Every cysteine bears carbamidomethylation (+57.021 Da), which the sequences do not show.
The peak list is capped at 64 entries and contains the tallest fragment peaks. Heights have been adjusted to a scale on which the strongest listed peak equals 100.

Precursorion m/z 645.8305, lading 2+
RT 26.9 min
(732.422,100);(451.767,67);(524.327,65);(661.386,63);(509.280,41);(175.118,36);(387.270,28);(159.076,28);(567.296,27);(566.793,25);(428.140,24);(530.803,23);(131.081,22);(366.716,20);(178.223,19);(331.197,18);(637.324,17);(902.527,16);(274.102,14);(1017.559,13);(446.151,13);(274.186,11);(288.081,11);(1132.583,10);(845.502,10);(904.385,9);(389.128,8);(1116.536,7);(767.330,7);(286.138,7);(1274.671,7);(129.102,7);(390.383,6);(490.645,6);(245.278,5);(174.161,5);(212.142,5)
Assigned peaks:
  175.118 y1
  274.186 y2
  387.270 y3
  524.327 y4
  661.386 y5
  732.422 y6
  366.716 y6^2
  845.502 y7
  902.527 y8
  451.767 y8^2
  1017.559 y9
  509.280 y9^2
  1132.583 y10
  566.793 y10^2
  159.076 b2
  274.102 b3
  389.128 b4
  446.151 b5
  767.330 b8
  904.385 b9
  1116.536 b11
  428.140 b5-H2O
  131.081 a2
  286.138 internal-DGI
  288.081 internal-DDG
  567.296 y10^2+i
Ranked matches:
1. SADDGIAHHLVR (near certain)
PTMs: none | Theoretical neutral mass: 1289.6476 Da | Explained intensity: 85% | Bonds covered: 10 of 11 | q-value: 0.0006

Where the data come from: The sample was taken from Mycolicibacterium smegmatis. Conditions of this sample: material: cells; genotype: ApeB-FLAG; treatment: anhydrotetracycline induction; dose: 10 ng/mL anhydrotetracycline; time: stationary phase (24 h); medium: Middlebrook 7H9 with 0.2% glycerol and 0.05% Tween 80; extract: anti-FLAG immunoprecipitation eluate. For digestion, trypsin was used. Precursors were fragmented using HCD; instrument: Orbitrap Fusion Lumos.